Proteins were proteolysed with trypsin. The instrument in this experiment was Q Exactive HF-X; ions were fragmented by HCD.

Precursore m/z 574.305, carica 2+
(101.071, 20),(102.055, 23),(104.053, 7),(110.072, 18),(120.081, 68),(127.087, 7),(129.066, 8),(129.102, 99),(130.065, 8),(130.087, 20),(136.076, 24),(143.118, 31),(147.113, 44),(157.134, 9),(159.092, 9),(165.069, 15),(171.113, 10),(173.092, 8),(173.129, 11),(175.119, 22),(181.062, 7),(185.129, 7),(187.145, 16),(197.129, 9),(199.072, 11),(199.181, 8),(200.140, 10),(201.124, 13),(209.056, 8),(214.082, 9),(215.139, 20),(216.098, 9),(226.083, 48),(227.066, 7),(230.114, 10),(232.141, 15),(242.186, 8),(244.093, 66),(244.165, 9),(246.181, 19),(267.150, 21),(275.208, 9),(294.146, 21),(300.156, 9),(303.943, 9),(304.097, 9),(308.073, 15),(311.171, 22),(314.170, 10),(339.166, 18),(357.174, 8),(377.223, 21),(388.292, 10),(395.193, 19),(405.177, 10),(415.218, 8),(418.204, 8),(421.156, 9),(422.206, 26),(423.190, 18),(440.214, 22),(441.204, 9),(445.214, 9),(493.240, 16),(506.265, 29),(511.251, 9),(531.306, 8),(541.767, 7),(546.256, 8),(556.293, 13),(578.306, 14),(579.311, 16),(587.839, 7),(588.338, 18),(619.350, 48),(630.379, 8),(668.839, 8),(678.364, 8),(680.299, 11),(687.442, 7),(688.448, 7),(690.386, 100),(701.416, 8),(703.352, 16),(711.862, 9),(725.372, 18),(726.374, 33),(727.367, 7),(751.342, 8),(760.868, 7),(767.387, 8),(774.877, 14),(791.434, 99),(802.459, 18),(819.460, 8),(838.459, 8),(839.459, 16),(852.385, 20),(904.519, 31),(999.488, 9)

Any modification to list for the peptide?
Modifications to report: none.

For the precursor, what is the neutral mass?
1146.595 Da, which is the difference m/z − 1.00728 multiplied by 2.

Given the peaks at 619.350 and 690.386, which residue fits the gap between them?
The gap equals 71.036 and corresponds to alanine (A), which has a residue mass of 71.037.

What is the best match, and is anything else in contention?
ENLTALEMVK, confident

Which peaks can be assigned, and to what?
ion	m/z
y6	690.39
y1-H2O	129.10
y7	791.43
b2	244.09
y5	619.35
b2-H2O	226.08
y1	147.11
y8	904.52
y4	506.27
a1	102.06
b4-H2O	440.21
y3	377.22
y1-NH3	130.09
y2	246.18
b3-H2O	339.17
internal ALE	314.17
internal ALEM	445.21
a2	216.10
b5-H2O	511.25
internal TALE	415.22
b3	357.17
immonium M	104.05
b2-NH3	227.07

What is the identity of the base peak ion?
The peak at m/z 690.386 is y6: the last 6 residues (ALEMVK), charge 1+.